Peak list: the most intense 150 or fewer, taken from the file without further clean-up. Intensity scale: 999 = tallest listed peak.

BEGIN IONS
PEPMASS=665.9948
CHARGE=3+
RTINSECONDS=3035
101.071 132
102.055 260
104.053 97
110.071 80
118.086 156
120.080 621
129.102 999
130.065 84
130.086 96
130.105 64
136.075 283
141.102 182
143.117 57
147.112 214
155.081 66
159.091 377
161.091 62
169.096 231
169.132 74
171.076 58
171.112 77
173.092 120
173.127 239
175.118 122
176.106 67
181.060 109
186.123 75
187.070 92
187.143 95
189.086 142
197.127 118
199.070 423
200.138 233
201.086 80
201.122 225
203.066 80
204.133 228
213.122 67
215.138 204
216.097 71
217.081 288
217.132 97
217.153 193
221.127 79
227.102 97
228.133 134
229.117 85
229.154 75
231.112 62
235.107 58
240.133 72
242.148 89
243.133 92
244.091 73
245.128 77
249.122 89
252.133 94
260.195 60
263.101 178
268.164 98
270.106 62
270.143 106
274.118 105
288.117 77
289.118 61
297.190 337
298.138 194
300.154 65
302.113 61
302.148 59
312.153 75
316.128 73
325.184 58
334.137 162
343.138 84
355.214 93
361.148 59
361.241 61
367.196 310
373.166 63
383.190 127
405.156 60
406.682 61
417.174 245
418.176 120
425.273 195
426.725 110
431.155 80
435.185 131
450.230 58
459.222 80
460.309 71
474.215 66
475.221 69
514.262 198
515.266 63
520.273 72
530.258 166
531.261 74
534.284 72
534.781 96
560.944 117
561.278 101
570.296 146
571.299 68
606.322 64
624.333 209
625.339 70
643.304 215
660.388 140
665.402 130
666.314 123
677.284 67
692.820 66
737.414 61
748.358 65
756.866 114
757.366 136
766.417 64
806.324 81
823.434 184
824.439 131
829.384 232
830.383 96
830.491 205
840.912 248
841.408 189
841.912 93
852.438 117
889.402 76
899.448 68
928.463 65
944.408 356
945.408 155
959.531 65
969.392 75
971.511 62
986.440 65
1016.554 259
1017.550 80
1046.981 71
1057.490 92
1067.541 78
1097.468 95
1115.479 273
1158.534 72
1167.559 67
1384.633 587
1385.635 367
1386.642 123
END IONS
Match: ESVPAKPETIDWEFYGK (firm)
Calculated mass: 1994.9626 Da; Cleavages seen: 13 of 16; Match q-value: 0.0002; Observed mass: 1994.963 Da; Residues whose order the peaks leave open: E1-S2, P4-A5, P7-E8
Assignments:
129.102: y1-H2O
120.080: immonium F
1384.633: y11
199.070: b2-H2O
159.091: immonium W
1385.635: y11 M+1
944.408: y7
297.190: internal-PAK
367.196: y3
217.081: b2
136.075: immonium Y
102.055: a1
840.912: y14(2+)
829.384: y6
204.133: y2
643.304: y5
147.112: y1
624.333: internal-PAKPET
514.262: y4
298.138: b3-H2O
841.408: y14(2+) M+1
945.408: y7 M+1
189.086: a2
757.366: y12(2+) M+1
1386.642: y11 M+2
560.944: y14(3+)
756.866: y12(2+)
561.278: y14(3+) M+1
268.164: internal-VPA
830.383: y6 M+1
130.086: y1-NH3
841.912: y14(2+) M+2
1057.490: y8
249.122: y4-NH3(2+)
431.155: internal-DWE
186.123: y2-H2O
1158.534: y9
625.339: internal-PAKPET M+1
692.820: y11(2+)
748.358: y12-NH3(2+)
130.105: y1-H2O M+1
515.266: y4 M+1
406.682: y6-NH3(2+)

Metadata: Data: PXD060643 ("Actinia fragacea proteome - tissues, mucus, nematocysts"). The origin of the sample is Actinia fragacea. Recorded for this sample: extract: SDT buffer protein extract, trypsin digest. Proteolysis was carried out with trypsin. Recorded on Q Exactive HF.